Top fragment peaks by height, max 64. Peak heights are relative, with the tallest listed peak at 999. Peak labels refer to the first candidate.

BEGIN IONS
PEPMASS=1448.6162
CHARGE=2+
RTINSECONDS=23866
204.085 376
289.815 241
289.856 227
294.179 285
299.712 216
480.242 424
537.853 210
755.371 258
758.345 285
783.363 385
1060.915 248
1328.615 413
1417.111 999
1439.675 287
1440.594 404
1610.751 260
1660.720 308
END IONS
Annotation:
| m/z | ion |
|---|---|
| 294.179 | y2 |
| 480.242 | y4 |
| 758.345 | y6 |
| 783.363 | b8 |
| 1060.915 | b20-18(2+) |
| 755.371 | a8 |
Matches:
1. STAGDTHLGGEDFDNNM[Oxidation]VNFFMGEFK (55%)
Measured neutral mass: 2895.218 Da

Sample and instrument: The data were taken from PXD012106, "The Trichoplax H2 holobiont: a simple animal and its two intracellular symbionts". Sample species: Trichoplax sp. H2. Recorded for this sample: material: whole animals. Protease: trypsin. Mass spectrometer: Q Exactive. Fragmentation method: HCD.